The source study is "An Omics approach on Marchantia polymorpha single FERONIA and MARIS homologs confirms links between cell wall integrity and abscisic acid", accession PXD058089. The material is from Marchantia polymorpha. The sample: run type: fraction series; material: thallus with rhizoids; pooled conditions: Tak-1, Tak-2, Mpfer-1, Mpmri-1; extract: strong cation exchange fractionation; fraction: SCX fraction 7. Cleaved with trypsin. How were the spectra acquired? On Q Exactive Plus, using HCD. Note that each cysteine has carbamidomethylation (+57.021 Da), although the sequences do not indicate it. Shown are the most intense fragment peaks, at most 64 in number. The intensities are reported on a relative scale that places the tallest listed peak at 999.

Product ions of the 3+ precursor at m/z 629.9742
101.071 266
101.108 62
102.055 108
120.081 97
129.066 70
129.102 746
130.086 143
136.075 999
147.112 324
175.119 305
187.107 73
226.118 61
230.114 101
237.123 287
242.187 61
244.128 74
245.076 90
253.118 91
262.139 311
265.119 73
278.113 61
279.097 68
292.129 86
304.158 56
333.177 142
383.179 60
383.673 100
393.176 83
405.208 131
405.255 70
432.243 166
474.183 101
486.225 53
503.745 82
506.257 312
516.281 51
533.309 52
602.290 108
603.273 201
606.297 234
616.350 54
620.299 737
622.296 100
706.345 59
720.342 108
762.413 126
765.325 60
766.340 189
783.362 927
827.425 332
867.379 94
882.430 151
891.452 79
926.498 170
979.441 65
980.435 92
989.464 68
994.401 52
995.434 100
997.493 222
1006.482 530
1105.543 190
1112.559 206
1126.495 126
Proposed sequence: KLYQTQEDVYNTTER (confidence 0.99)
Theoretical neutral mass: 1886.9010 Da
Mass error: -0.1 ppm
Explained intensity: 60%
Backbone bonds with an ion: 11 of 14
Protein: Xylulose kinase (AXG93_3545s1070, A0A176VX18)
Neutral mass: 1886.901 Da
Annotated peaks: immonium Q at 101.071, a1 at 101.108, immonium E at 102.055, immonium Y at 136.075, y1 at 175.119, int(QT) at 230.114, b2 at 242.187, int(ED) at 245.076, int(YN) at 278.113, int(YQ) at 292.129, y2 at 304.158, y6-H2O 2+ at 383.179, y6-NH3 2+ at 383.673, int(YQT) at 393.176, y3 at 405.208, int(TQED) at 474.183, b8 2+ at 503.745, y4 at 506.257, b4-NH3 at 516.281, b4 at 533.309, y5-H2O at 602.290, y5-NH3 at 603.273, b5-H2O at 616.350, y5 at 620.299, b6 at 762.413, y6-NH3 at 766.340, y6 at 783.362, y7 at 882.430, b7 at 891.452, y8-H2O at 979.441, y8-NH3 at 980.435, b8-NH3 at 989.464, b8 at 1006.482, b9 at 1105.543, y9 at 1126.495
Looks chimeric with: ALREELDVADK (2+), giving y1 at 147.112, y2 at 262.139, y3 at 333.177, y4 at 432.243, b7 at 827.425, b8 at 926.498, b10 at 1112.559